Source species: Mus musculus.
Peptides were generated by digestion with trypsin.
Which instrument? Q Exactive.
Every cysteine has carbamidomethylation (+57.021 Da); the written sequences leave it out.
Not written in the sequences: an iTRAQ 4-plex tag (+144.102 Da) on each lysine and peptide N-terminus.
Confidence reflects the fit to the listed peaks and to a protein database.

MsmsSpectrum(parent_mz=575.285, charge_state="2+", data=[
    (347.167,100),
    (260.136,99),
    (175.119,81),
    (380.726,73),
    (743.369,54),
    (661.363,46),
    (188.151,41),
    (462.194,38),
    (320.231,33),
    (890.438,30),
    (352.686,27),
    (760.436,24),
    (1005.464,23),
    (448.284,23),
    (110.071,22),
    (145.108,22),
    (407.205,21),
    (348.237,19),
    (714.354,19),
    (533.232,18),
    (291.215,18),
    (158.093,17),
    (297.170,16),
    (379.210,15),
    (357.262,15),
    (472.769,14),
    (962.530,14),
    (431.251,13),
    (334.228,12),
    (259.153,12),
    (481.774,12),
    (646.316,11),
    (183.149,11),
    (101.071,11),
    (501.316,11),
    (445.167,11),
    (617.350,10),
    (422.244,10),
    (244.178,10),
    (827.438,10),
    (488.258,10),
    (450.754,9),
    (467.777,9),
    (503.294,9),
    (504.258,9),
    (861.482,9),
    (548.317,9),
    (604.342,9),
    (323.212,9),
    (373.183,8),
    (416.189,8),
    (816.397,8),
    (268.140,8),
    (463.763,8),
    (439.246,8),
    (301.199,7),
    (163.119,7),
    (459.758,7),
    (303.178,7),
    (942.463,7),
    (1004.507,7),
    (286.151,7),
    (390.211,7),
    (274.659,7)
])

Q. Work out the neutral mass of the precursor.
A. The m/z less the proton mass (1.00728), all multiplied by 2, is 1148.555 Da.

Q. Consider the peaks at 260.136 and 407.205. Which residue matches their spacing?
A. Subtraction gives 147.069, which matches the residue mass of phenylalanine (F) (147.068).

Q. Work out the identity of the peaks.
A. 175.119: y(1) +R | 347.167: y(3) +GD | 462.194: y(4) +N(+0.98) | 533.232: y(5) +A | 646.316: y(6) +I | 743.369: y(7) +P | 890.438: y(8) +F | 260.136: b(1) +D | 407.205: b(2) +F | 504.258: b(3) +P | 158.093: y(1)-NH3 | 445.167: y(4)-NH3 | 379.210: a(2) | 145.108: intact tag

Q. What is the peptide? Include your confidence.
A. DFPIAN(+0.98)GDR
Confidence: very high, 99%
Competing matches: none in contention

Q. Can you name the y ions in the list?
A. y1, y3, y4, y5, y6, y7 and y8.

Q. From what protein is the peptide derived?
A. Carbonic anhydrase 2 (Ca2, P00920), residues 19 to 27; number of other genes with the same peptide: 1.

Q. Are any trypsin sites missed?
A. The peptide contains none.

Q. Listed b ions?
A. b1, b2 and b3.